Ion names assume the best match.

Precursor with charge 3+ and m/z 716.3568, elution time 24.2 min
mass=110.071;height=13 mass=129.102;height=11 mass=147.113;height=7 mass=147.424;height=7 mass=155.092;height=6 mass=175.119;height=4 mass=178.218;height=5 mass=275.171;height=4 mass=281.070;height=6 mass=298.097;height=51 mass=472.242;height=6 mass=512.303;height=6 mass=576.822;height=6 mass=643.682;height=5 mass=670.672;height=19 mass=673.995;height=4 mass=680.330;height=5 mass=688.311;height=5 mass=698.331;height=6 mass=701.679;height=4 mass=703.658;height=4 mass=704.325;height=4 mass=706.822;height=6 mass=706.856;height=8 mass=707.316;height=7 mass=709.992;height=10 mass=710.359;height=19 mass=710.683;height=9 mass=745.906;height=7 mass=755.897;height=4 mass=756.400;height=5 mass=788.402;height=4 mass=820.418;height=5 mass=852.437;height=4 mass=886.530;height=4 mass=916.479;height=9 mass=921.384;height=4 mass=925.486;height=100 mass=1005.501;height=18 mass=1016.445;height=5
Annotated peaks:
y1 147.113
y2 275.171
y7 886.530
y8(2+) 512.303
y9(2+) 576.822
y13(2+) 755.897
y14(2+) 820.418
y16(2+) 925.486
y17(2+) 1005.501
y17(3+) 670.672
b2 298.097
y1-18 129.102
y16-18(2+) 916.479
prec-18(3+) 710.359
prec-17(3+) 710.683
imm(H) 110.071
y13(2+) isotope 756.400
Top hit: HC[Carbamidomethyl]PIESAAEEHQEKLLQK
Match probability: 99%
Modified residues: carbamidomethylation on C2; Chemical formula: C91H147N27O31S; Matched intensity: 70%; Bonds covered: 9 of 17; Precursor neutral mass: 2146.049 Da

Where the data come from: Sample details: run type: standard. Fragmented by HCD. Sample: chemically synthesised peptides.